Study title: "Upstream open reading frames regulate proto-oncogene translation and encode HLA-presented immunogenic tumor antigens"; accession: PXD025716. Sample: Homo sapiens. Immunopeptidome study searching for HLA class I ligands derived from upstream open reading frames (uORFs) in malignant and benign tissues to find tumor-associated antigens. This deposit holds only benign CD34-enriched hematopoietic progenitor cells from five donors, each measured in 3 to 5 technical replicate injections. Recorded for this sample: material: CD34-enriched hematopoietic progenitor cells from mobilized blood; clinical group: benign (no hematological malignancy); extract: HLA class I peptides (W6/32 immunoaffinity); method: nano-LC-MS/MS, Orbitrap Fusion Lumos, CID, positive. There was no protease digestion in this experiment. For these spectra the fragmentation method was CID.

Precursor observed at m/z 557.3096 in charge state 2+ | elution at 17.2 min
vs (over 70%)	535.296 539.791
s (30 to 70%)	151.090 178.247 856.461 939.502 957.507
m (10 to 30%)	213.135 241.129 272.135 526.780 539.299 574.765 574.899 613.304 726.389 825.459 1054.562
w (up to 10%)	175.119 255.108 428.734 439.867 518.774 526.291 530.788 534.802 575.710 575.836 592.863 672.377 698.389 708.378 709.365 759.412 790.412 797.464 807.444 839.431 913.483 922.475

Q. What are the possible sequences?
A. {"RTPSGNLVNR": "99%"}

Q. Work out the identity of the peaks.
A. {"175.119": "y1", "241.129": "b2-17", "272.135": "y2-17", "428.734": "y8(2+)", "613.304": "b6", "672.377": "y6", "698.389": "a7", "708.378": "b7-18", "709.365": "b7-17", "726.389": "b7", "759.412": "y7", "797.464": "a8", "807.444": "b8-18", "825.459": "b8", "839.431": "y8-17", "856.461": "y8", "922.475": "b9-17", "939.502": "b9", "957.507": "y9"}

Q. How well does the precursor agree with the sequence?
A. m/z calculated: 557.3098. Resulting error: -0.4 ppm.

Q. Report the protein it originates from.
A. Multidrug resistance-associated protein 1 (ABCC1, P33527), residues 1066 to 1075.

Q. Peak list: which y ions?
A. y1, y6, y7, y8 and y9.

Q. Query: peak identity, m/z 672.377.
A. The peak at m/z 672.377 is assigned to y6, which represents the last 6 residues (GNLVNR), charge 1+.